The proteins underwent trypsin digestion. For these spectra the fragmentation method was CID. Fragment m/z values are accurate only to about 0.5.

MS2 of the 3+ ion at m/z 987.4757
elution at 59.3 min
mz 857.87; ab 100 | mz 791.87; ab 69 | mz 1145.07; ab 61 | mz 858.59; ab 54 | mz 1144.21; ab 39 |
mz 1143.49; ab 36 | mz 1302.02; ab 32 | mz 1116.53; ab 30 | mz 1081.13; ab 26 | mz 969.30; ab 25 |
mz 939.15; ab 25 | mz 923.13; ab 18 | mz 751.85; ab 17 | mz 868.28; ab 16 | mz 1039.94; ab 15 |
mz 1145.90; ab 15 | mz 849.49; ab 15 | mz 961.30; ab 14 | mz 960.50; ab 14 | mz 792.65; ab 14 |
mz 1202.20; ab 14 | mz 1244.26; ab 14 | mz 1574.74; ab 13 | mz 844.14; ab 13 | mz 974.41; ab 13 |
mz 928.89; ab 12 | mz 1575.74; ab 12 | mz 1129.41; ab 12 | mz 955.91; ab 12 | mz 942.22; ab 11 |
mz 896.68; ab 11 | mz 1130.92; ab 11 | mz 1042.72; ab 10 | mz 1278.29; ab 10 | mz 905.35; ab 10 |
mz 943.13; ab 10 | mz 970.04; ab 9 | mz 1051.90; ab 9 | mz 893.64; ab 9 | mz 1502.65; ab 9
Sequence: VGDSPCIGAGGYADNNLGAVSTTGHGESILK, 90%
Elemental formula: C124H198N36O46S
Mass error: +2.4 ppm
Backbone bonds with an ion: 7 of 30
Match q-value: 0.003
Marked peaks: {"849.49": "y17^2+", "857.87": "b19-H2O^2+", "868.28": "y27^3+", "1042.72": "y10", "1081.13": "y22^2+", "1116.53": "y23^2+", "1129.41": "y11", "1145.07": "y24^2+", "1244.26": "y26-H2O^2+", "1302.02": "y27^2+"}